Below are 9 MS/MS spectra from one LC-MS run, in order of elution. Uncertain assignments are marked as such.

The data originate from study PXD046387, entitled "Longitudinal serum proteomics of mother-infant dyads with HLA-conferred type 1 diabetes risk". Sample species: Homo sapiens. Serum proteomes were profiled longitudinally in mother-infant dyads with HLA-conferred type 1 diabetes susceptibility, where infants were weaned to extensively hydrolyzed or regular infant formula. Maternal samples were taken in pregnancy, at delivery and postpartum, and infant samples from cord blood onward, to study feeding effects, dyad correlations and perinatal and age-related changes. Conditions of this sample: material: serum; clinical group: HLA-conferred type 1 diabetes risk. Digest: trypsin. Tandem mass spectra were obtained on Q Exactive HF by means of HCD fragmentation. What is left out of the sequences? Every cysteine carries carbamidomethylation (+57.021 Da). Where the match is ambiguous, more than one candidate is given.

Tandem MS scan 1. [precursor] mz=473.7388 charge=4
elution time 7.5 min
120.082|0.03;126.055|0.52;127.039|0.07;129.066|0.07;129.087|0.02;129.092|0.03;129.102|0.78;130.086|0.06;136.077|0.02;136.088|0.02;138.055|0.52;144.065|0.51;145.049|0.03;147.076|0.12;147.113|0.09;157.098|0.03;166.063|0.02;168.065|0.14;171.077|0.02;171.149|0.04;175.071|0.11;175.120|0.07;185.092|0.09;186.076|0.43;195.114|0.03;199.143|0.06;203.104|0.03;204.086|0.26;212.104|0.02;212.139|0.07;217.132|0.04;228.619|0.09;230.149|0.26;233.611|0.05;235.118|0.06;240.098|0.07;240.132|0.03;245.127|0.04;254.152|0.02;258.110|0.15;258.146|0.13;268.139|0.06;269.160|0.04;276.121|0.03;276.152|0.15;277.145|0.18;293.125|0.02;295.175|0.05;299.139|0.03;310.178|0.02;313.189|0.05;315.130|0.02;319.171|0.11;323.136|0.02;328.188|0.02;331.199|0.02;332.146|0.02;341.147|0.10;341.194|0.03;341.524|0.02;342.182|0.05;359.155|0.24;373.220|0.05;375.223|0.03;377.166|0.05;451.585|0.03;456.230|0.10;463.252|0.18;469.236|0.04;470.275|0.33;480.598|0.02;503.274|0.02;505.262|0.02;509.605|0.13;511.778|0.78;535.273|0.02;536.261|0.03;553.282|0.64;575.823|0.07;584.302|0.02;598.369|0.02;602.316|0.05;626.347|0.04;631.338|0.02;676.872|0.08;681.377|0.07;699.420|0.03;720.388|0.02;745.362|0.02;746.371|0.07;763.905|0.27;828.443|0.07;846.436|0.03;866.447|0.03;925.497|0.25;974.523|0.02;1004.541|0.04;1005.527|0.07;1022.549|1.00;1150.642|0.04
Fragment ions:
* 175.120 = y1+
* 319.171 = y3+
* 456.230 = y4+
* 228.619 = y4++
* 553.282 = y5+
* 277.145 = y5++
* 681.377 = y6+
* 341.194 = y6++
* 828.443 = y7+
* 925.497 = y8+
* 463.252 = y8++
* 1022.549 = y9+
* 511.778 = y9++
* 341.524 = y9+++
* 1150.642 = y10+
* 575.823 = y10++
* 626.347 = y11++
* 676.872 = y12++
* 451.585 = y12+++
* 720.388 = y13++
* 480.598 = y13+++
* 175.071 = b2+
* 276.121 = b3+
* 377.166 = b4+
* 505.262 = b5+
* 602.316 = b6+
* 846.436 = b8+
* 974.523 = b9+
* 245.127 = y2-NH3+
* 535.273 = y5-H2O+
* 536.261 = y5-NH3+
* 268.139 = y5-H2O++
* 1004.541 = y9-H2O+
* 1005.527 = y9-NH3+
* 258.110 = b3-H2O+
* 359.155 = b4-H2O+
* 584.302 = b6-H2O+
* 147.076 = a2+
* 138.055 = oxonium HexNAc fragment
* 144.065 = oxonium HexNAc fragment
* 168.065 = oxonium HexNAc-2H2O
* 186.076 = oxonium HexNAc-H2O
* 204.086 = oxonium HexNAc
* 509.605 = Y0+++
* 763.905 = Y0++
* 185.092 = internal TT-H2O
* 195.114 = internal PP
* 203.104 = internal TT
* 212.139 = internal TK-H2O
* 230.149 = internal TK
* 235.118 = internal PH
* 313.189 = internal TTK-H2O
* 331.199 = internal TTK
* 342.182 = internal PPF
* 373.220 = internal PFK
* 470.275 = internal KPPF
* 120.082 = imm. F
Top hit: SSTTKPPFKPHGSR, carrying O-linked sugar of composition HexNAc1Hex1 (+365.132 Da) at an undetermined site
Estimated confidence: 90%
Observed mass: 1890.926 Da

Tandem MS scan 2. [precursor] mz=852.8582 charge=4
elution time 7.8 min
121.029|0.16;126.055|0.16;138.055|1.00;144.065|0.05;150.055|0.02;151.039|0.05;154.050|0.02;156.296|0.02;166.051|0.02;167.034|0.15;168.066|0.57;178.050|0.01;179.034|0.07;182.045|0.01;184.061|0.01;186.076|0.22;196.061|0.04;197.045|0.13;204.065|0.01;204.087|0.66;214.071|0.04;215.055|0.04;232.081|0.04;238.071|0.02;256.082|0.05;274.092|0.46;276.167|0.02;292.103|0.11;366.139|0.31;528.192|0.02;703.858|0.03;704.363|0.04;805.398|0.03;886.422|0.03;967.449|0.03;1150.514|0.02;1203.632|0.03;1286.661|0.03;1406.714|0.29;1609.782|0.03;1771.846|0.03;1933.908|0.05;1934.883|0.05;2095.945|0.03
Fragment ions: no ion series assigned
Top hit: unidentified
Observed mass: 3407.404 Da

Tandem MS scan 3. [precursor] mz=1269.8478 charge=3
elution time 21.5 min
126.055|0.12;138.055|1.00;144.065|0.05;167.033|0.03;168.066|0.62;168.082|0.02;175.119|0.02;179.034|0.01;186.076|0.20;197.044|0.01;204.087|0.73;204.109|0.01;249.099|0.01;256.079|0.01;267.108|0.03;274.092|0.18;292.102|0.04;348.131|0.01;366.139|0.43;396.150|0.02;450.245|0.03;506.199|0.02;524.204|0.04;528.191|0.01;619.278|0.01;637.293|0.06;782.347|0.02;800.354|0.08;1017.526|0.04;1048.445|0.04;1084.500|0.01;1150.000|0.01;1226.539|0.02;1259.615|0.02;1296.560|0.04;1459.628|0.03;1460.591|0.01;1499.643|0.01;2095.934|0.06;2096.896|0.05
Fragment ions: no ion series assigned
Top hit: none found
Observed mass: 3806.522 Da

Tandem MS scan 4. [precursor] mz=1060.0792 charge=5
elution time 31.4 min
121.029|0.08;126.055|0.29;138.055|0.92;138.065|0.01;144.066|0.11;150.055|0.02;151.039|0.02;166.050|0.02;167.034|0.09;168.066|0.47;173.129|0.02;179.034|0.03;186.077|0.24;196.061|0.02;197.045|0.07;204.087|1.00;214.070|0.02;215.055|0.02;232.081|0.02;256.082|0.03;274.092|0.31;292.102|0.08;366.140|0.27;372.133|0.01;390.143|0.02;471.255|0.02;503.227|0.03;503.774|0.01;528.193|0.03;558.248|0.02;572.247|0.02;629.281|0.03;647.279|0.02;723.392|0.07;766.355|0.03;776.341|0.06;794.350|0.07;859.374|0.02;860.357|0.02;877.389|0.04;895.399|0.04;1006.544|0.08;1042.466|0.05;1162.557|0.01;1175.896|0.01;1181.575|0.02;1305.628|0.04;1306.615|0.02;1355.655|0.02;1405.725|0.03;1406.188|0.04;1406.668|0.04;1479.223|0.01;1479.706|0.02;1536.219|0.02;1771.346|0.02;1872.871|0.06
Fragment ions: no ion series assigned
Top hit: no confident match
Observed mass: 5295.360 Da

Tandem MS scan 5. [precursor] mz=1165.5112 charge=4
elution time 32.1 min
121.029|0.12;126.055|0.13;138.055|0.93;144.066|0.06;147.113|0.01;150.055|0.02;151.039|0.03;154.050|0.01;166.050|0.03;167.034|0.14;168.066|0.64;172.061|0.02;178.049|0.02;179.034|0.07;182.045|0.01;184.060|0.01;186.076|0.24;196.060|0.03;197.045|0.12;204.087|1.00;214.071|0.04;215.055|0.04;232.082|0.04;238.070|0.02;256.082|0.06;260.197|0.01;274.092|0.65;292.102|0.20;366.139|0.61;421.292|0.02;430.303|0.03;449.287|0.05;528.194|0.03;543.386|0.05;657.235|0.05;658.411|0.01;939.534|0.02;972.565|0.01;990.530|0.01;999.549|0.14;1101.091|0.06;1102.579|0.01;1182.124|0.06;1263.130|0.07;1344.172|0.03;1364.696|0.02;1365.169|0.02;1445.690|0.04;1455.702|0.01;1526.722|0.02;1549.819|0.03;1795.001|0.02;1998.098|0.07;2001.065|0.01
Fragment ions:
* 147.113 = y1+
* 260.197 = y2+
* 430.303 = y4+
* 543.386 = y5+
* 658.411 = y6+
* 972.565 = y9+
* 449.287 = b4+
* 421.292 = a4+
* 138.055 = oxonium HexNAc fragment
* 144.066 = oxonium HexNAc fragment
* 168.066 = oxonium HexNAc-2H2O
* 186.076 = oxonium HexNAc-H2O
* 204.087 = oxonium HexNAc
* 366.139 = oxonium HexHexNAc
* 528.194 = oxonium Hex2HexNAc
* 999.549 = Y1++
* 1101.091 = Y2++
* 1182.124 = Y3++
* 1263.130 = Y4++
* 1344.172 = Y5++
* 1795.001 = Y0+
* 1998.098 = Y1+
Top hit: VVLHPNYSQVDIGLIK with an N-glycan of about 2864 Da, composition not settled
Estimated confidence: 90%
Observed mass: 4658.016 Da

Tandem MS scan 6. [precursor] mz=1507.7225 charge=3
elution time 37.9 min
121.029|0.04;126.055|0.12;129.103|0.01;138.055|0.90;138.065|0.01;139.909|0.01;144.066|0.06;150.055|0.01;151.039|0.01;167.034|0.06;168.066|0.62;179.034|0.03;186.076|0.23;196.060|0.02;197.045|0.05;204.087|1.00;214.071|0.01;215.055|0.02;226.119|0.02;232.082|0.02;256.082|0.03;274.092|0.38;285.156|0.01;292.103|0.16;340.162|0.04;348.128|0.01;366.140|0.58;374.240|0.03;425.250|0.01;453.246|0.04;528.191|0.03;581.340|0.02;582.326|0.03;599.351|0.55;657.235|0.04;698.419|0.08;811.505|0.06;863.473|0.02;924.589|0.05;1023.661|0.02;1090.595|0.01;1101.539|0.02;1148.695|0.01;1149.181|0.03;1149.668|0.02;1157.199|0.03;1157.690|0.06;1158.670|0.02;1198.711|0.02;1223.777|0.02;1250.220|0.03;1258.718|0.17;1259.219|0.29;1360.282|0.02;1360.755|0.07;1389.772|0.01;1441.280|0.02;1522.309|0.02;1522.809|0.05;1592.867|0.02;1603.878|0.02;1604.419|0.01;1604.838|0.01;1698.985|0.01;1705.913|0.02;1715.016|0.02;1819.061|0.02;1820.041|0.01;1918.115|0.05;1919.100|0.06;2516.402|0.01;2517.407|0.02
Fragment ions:
* 374.240 = y3+
* 599.351 = y5+
* 698.419 = y6+
* 811.505 = y7+
* 924.589 = y8+
* 1023.661 = y9+
* 1223.777 = y11+
* 285.156 = b3+
* 863.473 = b8+
* 1090.595 = b10+
* 1715.016 = b16+
* 582.326 = y5-NH3+
* 129.103 = a2+
* 138.055 = oxonium HexNAc fragment
* 144.066 = oxonium HexNAc fragment
* 168.066 = oxonium HexNAc-2H2O
* 186.076 = oxonium HexNAc-H2O
* 204.087 = oxonium HexNAc
* 274.092 = oxonium NeuAc-H2O
* 292.103 = oxonium NeuAc
* 366.140 = oxonium HexHexNAc
* 528.191 = oxonium Hex2HexNAc
* 657.235 = oxonium HexHexNAcNeuAc
* 1258.718 = Y1++
* 1441.280 = Y3++
* 1522.309 = Y4++
* 226.119 = internal PQ
* 340.162 = internal PQN
* 453.246 = internal PQNL
* 1259.219 = Y1++ iso1
* 1522.809 = Y4++ iso1
Top hit: VGQLQLSHNLSLVILVPQNLK carrying about 2206 Da of N-glycan of unsettled composition, taking the precursor as the M+2 isotope peak
Estimated confidence: 90%
Observed mass: 4520.146 Da

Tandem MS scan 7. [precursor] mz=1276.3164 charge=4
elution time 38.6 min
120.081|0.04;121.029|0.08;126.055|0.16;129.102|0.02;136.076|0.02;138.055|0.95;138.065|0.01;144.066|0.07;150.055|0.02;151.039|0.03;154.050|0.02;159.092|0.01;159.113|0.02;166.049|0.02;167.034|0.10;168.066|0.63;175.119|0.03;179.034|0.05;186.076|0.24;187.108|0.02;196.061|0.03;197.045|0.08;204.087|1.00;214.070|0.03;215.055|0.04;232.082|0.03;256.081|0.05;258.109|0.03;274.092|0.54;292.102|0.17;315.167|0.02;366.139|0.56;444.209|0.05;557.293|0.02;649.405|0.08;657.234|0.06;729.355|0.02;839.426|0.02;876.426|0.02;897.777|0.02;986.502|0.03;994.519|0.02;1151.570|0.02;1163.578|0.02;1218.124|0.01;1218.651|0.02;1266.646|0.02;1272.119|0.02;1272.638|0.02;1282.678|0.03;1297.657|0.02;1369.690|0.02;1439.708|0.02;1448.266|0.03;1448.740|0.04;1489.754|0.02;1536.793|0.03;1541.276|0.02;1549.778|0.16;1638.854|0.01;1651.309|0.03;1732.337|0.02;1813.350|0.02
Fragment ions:
* 175.119 = y1+
* 649.405 = y5+
* 994.519 = y8+
* 187.108 = b2+
* 315.167 = b3+
* 444.209 = b4+
* 557.293 = b5+
* 1151.570 = b10+
* 1218.651 = y10-H2O+
* 1218.124 = y20-NH3++
* 839.426 = b8-H2O+
* 986.502 = b9-H2O+
* 159.113 = a2+
* 138.055 = oxonium HexNAc fragment
* 144.066 = oxonium HexNAc fragment
* 168.066 = oxonium HexNAc-2H2O
* 186.076 = oxonium HexNAc-H2O
* 204.087 = oxonium HexNAc
* 274.092 = oxonium NeuAc-H2O
* 292.102 = oxonium NeuAc
* 366.139 = oxonium HexHexNAc
* 657.234 = oxonium HexHexNAcNeuAc
* 1549.778 = Y1++
* 1651.309 = Y2++
* 1732.337 = Y3++
* 1813.350 = Y4++
* 258.109 = internal QE
* 120.081 = imm. F
* 136.076 = imm. Y
Top hit: SVQEIQATFFYFTPN(+2204.77)KTEDTIFLR as its M+2 isotope
Estimated confidence: 90%
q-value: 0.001
Observed mass: 5101.236 Da (M+2 peak)

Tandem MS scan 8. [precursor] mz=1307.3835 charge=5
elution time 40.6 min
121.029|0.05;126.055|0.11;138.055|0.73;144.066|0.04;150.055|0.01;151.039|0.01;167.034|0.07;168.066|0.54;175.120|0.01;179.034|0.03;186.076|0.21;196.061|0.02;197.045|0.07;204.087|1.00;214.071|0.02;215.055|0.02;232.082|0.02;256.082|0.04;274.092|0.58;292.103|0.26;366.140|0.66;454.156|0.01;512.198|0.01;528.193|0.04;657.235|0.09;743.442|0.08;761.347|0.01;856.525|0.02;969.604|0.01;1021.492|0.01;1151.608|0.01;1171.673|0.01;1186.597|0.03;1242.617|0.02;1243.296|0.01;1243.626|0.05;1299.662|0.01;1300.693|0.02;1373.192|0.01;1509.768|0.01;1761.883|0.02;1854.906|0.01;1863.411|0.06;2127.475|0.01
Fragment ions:
* 175.120 = y1+
* 743.442 = y6+
* 856.525 = y7+
* 969.604 = y8+
* 1171.673 = y10+
* 1186.597 = y20++
* 1299.662 = y22++
* 1373.192 = y23++
* 1151.608 = b11+
* 761.347 = b8-NH3+
* 1021.492 = b10-NH3+
* 138.055 = oxonium HexNAc fragment
* 144.066 = oxonium HexNAc fragment
* 168.066 = oxonium HexNAc-2H2O
* 186.076 = oxonium HexNAc-H2O
* 204.087 = oxonium HexNAc
* 366.140 = oxonium HexHexNAc
* 512.198 = oxonium HexHexNAcFuc
* 528.193 = oxonium Hex2HexNAc
* 1242.617 = Y1+++
* 1761.883 = Y0++
* 1863.411 = Y1++
Top hit: YTGNASALFILPDQDKMEEVEAMLLPETLKR with an N-glycan of about 3010 Da, composition not settled
Estimated confidence: 90%
Observed mass: 6531.881 Da

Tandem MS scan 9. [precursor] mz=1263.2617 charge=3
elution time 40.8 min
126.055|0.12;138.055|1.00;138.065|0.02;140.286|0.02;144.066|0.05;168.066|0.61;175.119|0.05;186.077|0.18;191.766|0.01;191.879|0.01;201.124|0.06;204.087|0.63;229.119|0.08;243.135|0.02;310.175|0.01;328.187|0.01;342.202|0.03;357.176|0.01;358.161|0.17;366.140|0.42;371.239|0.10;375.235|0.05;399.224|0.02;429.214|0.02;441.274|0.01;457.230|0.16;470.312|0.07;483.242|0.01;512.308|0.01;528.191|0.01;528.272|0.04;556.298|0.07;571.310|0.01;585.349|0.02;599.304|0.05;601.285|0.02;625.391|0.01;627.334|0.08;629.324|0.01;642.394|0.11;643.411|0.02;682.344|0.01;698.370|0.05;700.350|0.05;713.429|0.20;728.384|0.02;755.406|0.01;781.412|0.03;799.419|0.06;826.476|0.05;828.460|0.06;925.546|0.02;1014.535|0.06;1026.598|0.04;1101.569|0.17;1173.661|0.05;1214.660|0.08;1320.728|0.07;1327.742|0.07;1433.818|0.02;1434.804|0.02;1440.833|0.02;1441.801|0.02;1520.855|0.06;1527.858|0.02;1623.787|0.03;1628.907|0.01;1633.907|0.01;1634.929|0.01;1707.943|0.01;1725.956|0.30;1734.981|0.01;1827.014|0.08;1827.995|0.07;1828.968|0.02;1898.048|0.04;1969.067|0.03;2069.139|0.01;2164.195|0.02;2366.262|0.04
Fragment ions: no ion series assigned
Top hit: unidentified
Observed mass: 3786.763 Da